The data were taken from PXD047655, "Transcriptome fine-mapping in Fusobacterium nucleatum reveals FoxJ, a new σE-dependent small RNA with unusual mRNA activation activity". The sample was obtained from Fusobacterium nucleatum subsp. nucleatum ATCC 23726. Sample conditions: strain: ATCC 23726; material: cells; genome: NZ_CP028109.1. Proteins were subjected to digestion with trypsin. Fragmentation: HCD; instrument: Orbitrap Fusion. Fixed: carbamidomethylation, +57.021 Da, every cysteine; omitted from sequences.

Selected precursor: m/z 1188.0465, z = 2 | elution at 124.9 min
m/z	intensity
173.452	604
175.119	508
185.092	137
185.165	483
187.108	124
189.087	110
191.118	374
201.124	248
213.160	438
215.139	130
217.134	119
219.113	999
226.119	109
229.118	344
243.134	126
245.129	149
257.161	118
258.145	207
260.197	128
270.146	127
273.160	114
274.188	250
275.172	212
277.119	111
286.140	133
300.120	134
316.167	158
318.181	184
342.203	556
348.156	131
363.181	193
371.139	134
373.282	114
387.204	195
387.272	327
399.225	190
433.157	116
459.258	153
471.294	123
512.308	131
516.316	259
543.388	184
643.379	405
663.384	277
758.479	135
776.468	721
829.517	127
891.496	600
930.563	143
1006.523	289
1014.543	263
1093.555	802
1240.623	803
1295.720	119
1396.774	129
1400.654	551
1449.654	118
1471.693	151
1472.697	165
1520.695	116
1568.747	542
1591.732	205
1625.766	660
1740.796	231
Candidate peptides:
#1 FAVSTEDGPACFSDDLFEIVR - 99%
Modifications: only the fixed ones
Chemical formula: C105H155N25O36S
Precursor error: -0.1 ppm
Matched intensity: 70%
Observed mass: 2374.078 Da
Ions assigned: {"b_2": 219.11, "y_10": 1240.62, "y_9": 1093.56, "y_6": 776.47, "y_14": 1625.77, "y_7": 891.50, "int EIV": 342.20, "y_11": 1400.65, "y_13": 1568.75, "y_1": 175.12, "int IV-CO": 185.17, "int IV": 213.16, "a_2": 191.12, "int DL": 229.12, "y_3": 387.27, "y_8": 1006.52, "y_5": 663.38, "y_4": 516.32, "y_2": 274.19, "int DL-CO": 201.12, "y_15": 1740.80, "int AVS": 258.15, "b_4-H2O": 387.20, "b_3": 318.18, "y_12 M+1": 1472.70, "y_12": 1471.69, "int EI-CO": 215.14, "int EI": 243.13, "int VS": 187.11, "y_2-NH3": 257.16, "int STED": 433.16, "int FE": 277.12, "int ST": 189.09, "int GPA": 226.12}